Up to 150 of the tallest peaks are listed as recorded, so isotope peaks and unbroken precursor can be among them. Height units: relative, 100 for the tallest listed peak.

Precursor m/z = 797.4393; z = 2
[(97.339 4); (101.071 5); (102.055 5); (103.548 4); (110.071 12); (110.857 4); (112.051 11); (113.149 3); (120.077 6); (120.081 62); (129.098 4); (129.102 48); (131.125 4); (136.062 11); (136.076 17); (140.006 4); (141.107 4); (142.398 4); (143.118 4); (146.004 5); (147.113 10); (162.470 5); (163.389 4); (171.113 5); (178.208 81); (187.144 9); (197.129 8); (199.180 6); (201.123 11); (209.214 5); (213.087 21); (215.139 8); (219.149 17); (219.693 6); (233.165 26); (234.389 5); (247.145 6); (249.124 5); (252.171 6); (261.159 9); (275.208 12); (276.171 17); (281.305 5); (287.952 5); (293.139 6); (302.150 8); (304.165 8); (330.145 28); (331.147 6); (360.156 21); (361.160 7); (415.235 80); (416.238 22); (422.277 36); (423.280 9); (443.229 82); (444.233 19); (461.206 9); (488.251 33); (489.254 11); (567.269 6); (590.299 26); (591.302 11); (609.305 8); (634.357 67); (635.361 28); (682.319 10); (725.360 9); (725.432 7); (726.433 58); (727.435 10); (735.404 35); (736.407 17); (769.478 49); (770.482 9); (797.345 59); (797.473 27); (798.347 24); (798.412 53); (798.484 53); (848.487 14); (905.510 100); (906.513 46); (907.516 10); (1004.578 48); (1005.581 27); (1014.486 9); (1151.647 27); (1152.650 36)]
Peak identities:
147.11 → y1+ +K
275.21 → y2+ +K
422.28 → y3+ +F
634.36 → y5+ +PD
735.40 → y6+ +T
848.49 → y7+ +I
905.51 → y8+ +G
1004.58 → y9+ +V
1151.65 → y10+ +F
330.15 → b3+ +(-18.01)-EAF
443.23 → b4+ +I
590.30 → b5+ +F
129.10 → y1-H2O+
302.15 → a3+
415.24 → a4+
143.12 → int. GI-CO
171.11 → int. GI
187.14 → int. IT-CO
197.13 → int. IT-H2O
213.09 → int. PD
215.14 → int. IT
219.15 → int. FV-CO
233.17 → int. FI-CO
247.15 → int. FV
261.16 → int. FI
276.17 → int. FK
304.17 → int. FVG
360.16 → int. PDF
461.21 → int. TPDF
488.25 → int. PDFK
102.06 → imm E
120.08 → imm F
331.15 → b3+ isotope
361.16 → int. PDF isotope
416.24 → a4+ isotope
423.28 → y3+ isotope
444.23 → b4+ isotope
489.25 → int. PDFK isotope
591.30 → b5+ isotope
635.36 → y5+ isotope
736.41 → y6+ isotope
906.51 → y8+ isotope
907.52 → y8+ 2nd isotope
1005.58 → y9+ isotope
1152.65 → y10+ isotope
Peptide call: (-18.01)-EAFIFVGITPDFKK [99%]
Modified residues: cyclisation to pyroglutamate on the N-terminus
Chemical formula: C79H116N16O19
Calculated mass: 1592.8603 Da
Precursor mass error: +2.4 ppm
Share of listed intensity explained: 64%
Bond coverage: 10 of 13
Neutral mass: 1592.864 Da

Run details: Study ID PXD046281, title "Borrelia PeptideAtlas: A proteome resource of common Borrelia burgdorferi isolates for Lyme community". Organism of origin: Borreliella burgdorferi. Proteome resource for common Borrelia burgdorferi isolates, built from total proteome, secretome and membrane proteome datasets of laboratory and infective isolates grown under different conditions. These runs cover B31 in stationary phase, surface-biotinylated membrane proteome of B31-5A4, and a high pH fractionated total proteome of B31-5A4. Sample conditions: run type: fraction series; strain: B31-5A4; extract: total proteome, high pH reversed-phase fractionation; fraction: fraction 2.